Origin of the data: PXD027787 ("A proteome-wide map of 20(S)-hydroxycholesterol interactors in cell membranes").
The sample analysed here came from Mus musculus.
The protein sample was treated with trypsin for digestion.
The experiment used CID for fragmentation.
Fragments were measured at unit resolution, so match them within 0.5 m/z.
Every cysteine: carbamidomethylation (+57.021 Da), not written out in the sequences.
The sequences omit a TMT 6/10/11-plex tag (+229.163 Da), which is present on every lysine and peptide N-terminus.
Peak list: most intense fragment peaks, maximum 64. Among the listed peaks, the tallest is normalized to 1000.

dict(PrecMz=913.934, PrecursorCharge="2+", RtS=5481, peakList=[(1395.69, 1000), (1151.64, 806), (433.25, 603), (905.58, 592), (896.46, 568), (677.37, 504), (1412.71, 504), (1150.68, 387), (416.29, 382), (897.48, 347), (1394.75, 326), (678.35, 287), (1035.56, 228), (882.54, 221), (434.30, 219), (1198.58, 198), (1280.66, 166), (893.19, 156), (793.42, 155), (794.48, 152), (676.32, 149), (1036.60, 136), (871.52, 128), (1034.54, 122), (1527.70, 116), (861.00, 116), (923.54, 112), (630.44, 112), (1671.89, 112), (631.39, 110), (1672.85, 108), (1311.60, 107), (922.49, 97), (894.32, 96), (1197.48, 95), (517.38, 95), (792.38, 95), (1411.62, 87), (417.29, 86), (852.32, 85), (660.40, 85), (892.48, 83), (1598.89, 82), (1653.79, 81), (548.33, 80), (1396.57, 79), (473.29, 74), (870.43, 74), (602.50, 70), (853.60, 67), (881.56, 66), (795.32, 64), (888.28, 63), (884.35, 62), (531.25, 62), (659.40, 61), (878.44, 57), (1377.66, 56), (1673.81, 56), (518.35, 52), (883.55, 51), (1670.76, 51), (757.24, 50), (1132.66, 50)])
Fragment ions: 433.25 -> y4 | 548.33 -> y5 | 677.37 -> y6 | 792.38 -> y7 | 1034.54 -> y9 | 1197.48 -> y10 | 1411.62 -> y12 | 416.29 -> b2 | 517.38 -> b3 | 630.44 -> b4 | 793.42 -> b5 | 922.49 -> b6 | 1035.56 -> b7 | 1150.68 -> b8 | 1394.75 -> b10 | 531.25 -> y5-NH3 | 659.40 -> y6-H2O | 660.40 -> y6-NH3 | 1132.66 -> b8-H2O | 1377.66 -> b10-NH3 | 602.50 -> a4 | 417.29 -> b2 13C | 434.30 -> y4 13C | 678.35 -> y6 13C | 1036.60 -> b7 13C
Matches: {"ADTLYELDEDGNSR": "99%"}
Modifications: only the fixed ones | Monoisotopic mass: 1825.8533 Da | Matched intensity: 39% | Bonds covered: 9 of 13 | Measured neutral mass: 1825.853 Da